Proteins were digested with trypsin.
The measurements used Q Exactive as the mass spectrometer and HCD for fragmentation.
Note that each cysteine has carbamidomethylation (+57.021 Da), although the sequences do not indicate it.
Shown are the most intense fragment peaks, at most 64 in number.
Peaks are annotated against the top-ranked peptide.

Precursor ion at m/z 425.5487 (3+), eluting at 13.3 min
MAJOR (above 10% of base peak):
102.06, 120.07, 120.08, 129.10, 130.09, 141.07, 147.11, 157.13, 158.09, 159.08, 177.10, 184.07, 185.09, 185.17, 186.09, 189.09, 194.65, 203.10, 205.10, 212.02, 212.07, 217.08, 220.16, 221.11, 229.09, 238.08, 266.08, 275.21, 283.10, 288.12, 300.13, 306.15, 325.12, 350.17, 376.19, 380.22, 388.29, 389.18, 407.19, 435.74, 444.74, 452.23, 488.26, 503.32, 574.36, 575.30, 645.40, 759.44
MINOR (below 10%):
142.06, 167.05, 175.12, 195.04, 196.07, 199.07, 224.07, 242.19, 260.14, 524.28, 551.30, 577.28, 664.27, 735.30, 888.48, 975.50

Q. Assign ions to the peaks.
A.
y1	147.11
y2	275.21
y3	388.29
y3^2+	194.65
y4	503.32
y5	574.36
y6	645.40
y7	759.44
y7^2+	380.22
y8	888.48
y8^2+	444.74
y9^2+	488.26
b2	229.09
b3	300.13
y1-H2O	129.10
y1-NH3	130.09
y8-H2O^2+	435.74
b2-NH3	212.07
b3-NH3	283.10
internal-ASE	288.12
immonium E	102.06

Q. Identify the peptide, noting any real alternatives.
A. {"NNASENAADLKK": "99%"}

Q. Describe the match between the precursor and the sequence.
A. With a calculated m/z of 425.5494, the error comes to -1.5 ppm.

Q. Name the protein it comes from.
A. F-ATPase gamma subunit (Mp_5g19870, A0AAF6BK76), residues 344 to 355; it is shared, with other genes numbering 1.

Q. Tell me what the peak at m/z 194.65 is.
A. The signal at m/z 194.65 is annotated y3^2+: the last 3 residues (LKK), charge 2+.

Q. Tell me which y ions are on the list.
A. y1, y2, y3, y4, y5, y6, y7, y8 and y9.